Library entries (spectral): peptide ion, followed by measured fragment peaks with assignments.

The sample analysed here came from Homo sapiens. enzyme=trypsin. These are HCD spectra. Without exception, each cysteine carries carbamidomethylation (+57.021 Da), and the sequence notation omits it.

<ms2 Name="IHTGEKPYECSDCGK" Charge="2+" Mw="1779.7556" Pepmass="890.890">
<mz_array>126.055 127.039 129.102 138.055 145.049 163.060 166.061 168.065 204.086 204.134 234.123 245.075 251.150 302.641 332.104 352.197 355.068 364.164 366.139 538.259 726.251 732.985 855.296 882.381 887.385 888.384 948.406 958.426 959.425 1045.453 1046.456 1115.407 1173.506 1231.524 1232.507 1243.513 1319.551 1417.602 1429.550 1530.611</mz_array>
<intensity_array>144 154 287 680 91 387 345 358 790 90 128 126 999 235 90 168 96 425 165 119 114 95 91 164 686 958 116 104 115 283 416 706 633 91 330 128 265 159 320 452</intensity_array>
<annotation>"" "" "y1-18" "" "" "" "" "" "" "y2" "" "" "b2" "" "" "b3" "" "y3" "" "b5" "y6" "" "y7" "prec-17^2" "" "" "" "" "" "" "" "y9" "" "" "" "y10" "" "b12" "y12" "y13"</annotation>
</ms2>
Match confidence: 0.99

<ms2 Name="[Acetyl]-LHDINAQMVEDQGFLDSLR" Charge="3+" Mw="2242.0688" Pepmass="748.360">
<mz_array>171.113 175.119 185.165 187.071 213.160 286.139 300.154 313.186 316.115 375.236 432.254 490.261 603.346 635.313 652.343 653.338 706.354 750.412 804.451 805.452 807.437 812.369 816.395 834.412 917.520 918.528 935.478 965.448 975.436 997.607 1046.475 1050.518 1065.602 1066.604 1084.640 1103.492 1179.569 1183.688 1195.627 1381.715</mz_array>
<intensity_array>375 467 465 254 244 215 320 266 213 400 232 310 325 344 584 239 242 322 273 604 999 654 223 834 255 499 320 449 419 486 210 443 339 520 552 469 636 216 264 493</intensity_array>
<annotation>"" "y1" "" "" "" "" "" "" "" "y3" "" "y4" "y5" "b5" "" "" "b6" "y6" "" "" "y7" "b14-17^2" "b7-18" "b7" "" "" "" "b8" "" "" "" "y9" "" "" "" "" "y10" "" "" ""</annotation>
</ms2>
Match confidence: 0.99